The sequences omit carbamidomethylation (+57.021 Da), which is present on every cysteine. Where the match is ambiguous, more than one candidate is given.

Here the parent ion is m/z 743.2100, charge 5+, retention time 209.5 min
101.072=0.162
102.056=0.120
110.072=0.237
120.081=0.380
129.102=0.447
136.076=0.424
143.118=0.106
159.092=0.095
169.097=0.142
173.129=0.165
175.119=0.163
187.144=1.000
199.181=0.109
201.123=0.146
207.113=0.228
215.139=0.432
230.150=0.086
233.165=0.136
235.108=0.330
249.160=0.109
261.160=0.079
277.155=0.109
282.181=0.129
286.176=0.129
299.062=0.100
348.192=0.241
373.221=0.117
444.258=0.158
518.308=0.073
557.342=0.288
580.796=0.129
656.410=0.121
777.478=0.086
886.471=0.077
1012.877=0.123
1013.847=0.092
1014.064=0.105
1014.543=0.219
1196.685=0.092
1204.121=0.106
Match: TLAYLLPAIVHINHQPYLERGDGPICLVLAPTR at M+1
Est. probability: 0.70
Competing matches: TLAYLLPAIVHIN(deam)HQPYLERGDGPICLVLAPTR, probability 0.15; TLAYLLPAIVHINHQ(deam)PYLERGDGPICLVLAPTR, probability 0.05
Protein: Probable ATP-dependent RNA helicase DDX17 (DDX17, Q92841); Neutral mass: 3711.014 Da (M+1 peak)
Assignments, assuming the first:
* 175.119 = y1
* 373.221 = y3
* 444.258 = y4
* 557.342 = y5
* 656.410 = y6
* 1196.685 = y11
* 1012.877 = y27 3+
* 215.139 = b2
* 286.176 = b3
* 187.144 = a2
* 169.097 = internal PA
* 207.113 = internal AY-CO
* 235.108 = internal AY
* 249.160 = internal YL-CO
* 277.155 = internal YL
* 282.181 = internal LPA
* 348.192 = internal LAY
* 518.308 = internal PAIVH
* 101.072 = imm(Q)
* 102.056 = imm(E)
* 110.072 = imm(H)
* 136.076 = imm(Y)

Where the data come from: Sample source (organism): Homo sapiens. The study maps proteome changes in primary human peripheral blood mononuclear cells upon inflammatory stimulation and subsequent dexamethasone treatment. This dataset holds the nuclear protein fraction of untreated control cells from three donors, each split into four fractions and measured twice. Experimental condition: material: peripheral blood mononuclear cells; treatment: untreated control; extract: nuclear proteins; method: Q Exactive LC-MS/MS. The digest was prepared with trypsin. The technique used to fragment the peptides was HCD.